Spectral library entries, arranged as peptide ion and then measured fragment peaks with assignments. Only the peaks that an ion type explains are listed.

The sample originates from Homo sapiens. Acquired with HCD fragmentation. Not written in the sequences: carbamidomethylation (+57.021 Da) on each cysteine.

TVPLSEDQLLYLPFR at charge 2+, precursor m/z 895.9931
101.071|2 imm. Q; 120.081|5 imm. F; 136.076|4 imm. Y; 173.129|27 a_2;
175.119|7 y_1; 183.150|38 int. PL-CO; 201.123|13 b_2; 211.144|26 int. PL;
214.155|1 int. QL-CO; 216.098|1 int. DQ-CO; 227.176|1 int. LL; 242.149|1 int. QL;
244.093|2 int. DQ; 280.165|1 b_3-H2O; 298.176|21 b_3; 322.188|2 y_2;
357.178|1 int. DQL; 402.215|3 y_3-NH3; 419.240|41 y_3; 427.219|12 int. PLSE;
470.260|1 int. DQLL; 532.324|21 y_4; 542.246|14 int. PLSED; 670.305|8 int. PLSEDQ;
695.388|18 y_5; 786.923|8 y_13-H2O²⁺; 787.420|9 y_13-NH3²⁺; 795.930|100 y_13²⁺;
808.471|12 y_6; 887.467|1 p-NH3²⁺; 921.555|16 y_7; 1049.616|19 y_8;
1164.636|22 y_9; 1293.683|12 y_10; 1362.707|1 y_11-H2O; 1380.717|32 y_11;
1493.802|5 y_12; 1494.815|5 y_12+i; 1590.854|12 y_13
Match confidence: 99%

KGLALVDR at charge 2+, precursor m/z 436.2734
143.118|2 int. GL-CO; 157.134|2 int. LA-CO; 168.113|3 b_2-H2O; 169.098|6 b_2-NH3;
171.113|2 int. GL; 175.119|22 y_1; 185.130|2 int. LA; 186.124|6 b_2;
242.151|5 int. GLA; 273.121|2 y_2-NH3; 281.200|2 b_3-H2O; 282.180|3 b_3-NH3;
290.145|2 y_2; 299.208|3 b_3; 370.245|3 b_4; 389.214|11 y_3;
427.269|7 p-H2O²⁺; 427.760|22 p-NH3²⁺; 483.328|2 b_5; 502.302|18 y_4;
573.338|38 y_5; 686.421|26 y_6; 697.424|2 b_7; 743.442|100 y_7
Match confidence: 99%

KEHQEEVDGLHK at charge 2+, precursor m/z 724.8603
101.071|3 imm. Q; 101.107|2 a_1; 110.071|100 imm. H; 129.102|28 y_1-H2O;
130.086|6 y_1-NH3; 147.113|14 y_1; 223.155|3 int. LH-CO; 240.134|9 b_2-H2O;
249.098|9 int. EH-H2O; 251.150|6 int. LH; 258.144|7 b_2; 266.124|9 int. HQ;
266.161|20 y_2-H2O; 267.108|5 int. EH; 284.171|32 y_2; 308.171|5 int. GLH;
326.181|3 y_6-NH3²⁺; 377.193|5 b_3-H2O; 395.207|13 b_3; 436.268|3 y_4-H2O;
454.275|27 y_4; 506.234|4 b_4-NH3; 523.255|6 b_4; 569.299|5 y_5;
587.286|6 y_10-H2O²⁺; 587.777|3 y_10-NH3²⁺; 596.290|39 y_10²⁺; 634.295|4 b_5-H2O;
642.804|3 b_11-H2O²⁺; 643.295|2 b_11-NH3²⁺; 651.806|15 b_11²⁺; 652.307|15 b_5;
660.811|16 y_11²⁺; 661.312|17 y_11²⁺+i; 668.370|7 y_6; 715.850|17 p-H2O²⁺;
716.352|19 p-NH3²⁺; 781.348|4 b_6; 797.411|7 y_7; 880.413|6 b_7;
926.455|13 y_8; 995.436|13 b_8; 1036.501|5 y_9-H2O; 1037.481|7 y_9-NH3;
1052.454|2 b_9; 1054.509|10 y_9; 1137.547|8 a_10; 1147.532|2 b_10-H2O;
1148.543|3 b_10-H2O+i; 1165.547|26 b_10; 1191.582|6 y_10; 1303.596|3 y_11-NH3;
1320.605|4 y_11
Match confidence: 99%

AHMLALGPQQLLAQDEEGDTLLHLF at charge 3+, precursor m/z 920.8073
110.071|8 imm. H; 172.108|4 int. AQ-CO; 200.102|8 int. AQ; 209.103|18 b_2;
226.118|14 int. PQ; 242.150|3 int. QL; 244.092|6 int. QD; 245.075|2 int. DE;
251.150|22 int. LH; 279.169|2 y_2; 283.141|11 int. GPQ; 313.185|2 int. LAQ;
315.128|6 int. AQD; 340.143|21 b_3; 354.177|18 int. PQQ; 355.233|2 int. QLL;
364.233|8 int. LLH; 373.136|4 int. QDE; 396.221|5 b_8²⁺; 411.199|20 int. GPQQ;
416.228|30 y_3; 453.229|17 b_4; 460.244|14 b_9²⁺; 467.259|5 int. PQQL;
496.272|5 a_5; 515.760|8 b_10-NH3²⁺; 524.271|100 b_5; 529.313|13 y_4;
572.299|2 b_11-NH3²⁺; 580.816|53 b_11²⁺; 609.351|10 a_6; 637.350|73 b_6;
642.391|7 y_5; 666.372|2 a_7; 672.875|4 b_13²⁺; 673.372|4 b_13²⁺+i;
694.370|44 b_7; 699.826|4 y_12-H2O²⁺; 743.446|11 y_6; 858.463|4 y_7;
915.492|31 y_8; 1026.533|4 y_9-H2O; 1030.516|4 b_10-NH3; 1044.539|16 y_9;
1047.538|39 b_10; 1155.564|7 y_10-H2O; 1160.625|33 b_11; 1173.584|18 y_10;
1270.606|4 y_11-H2O; 1273.712|20 b_12; 1288.605|34 y_11; 1344.741|15 b_13;
1398.657|6 y_12-H2O; 1399.636|18 y_12-NH3; 1416.657|14 y_12; 1487.702|35 y_13;
1600.770|15 y_14
Match confidence: 99%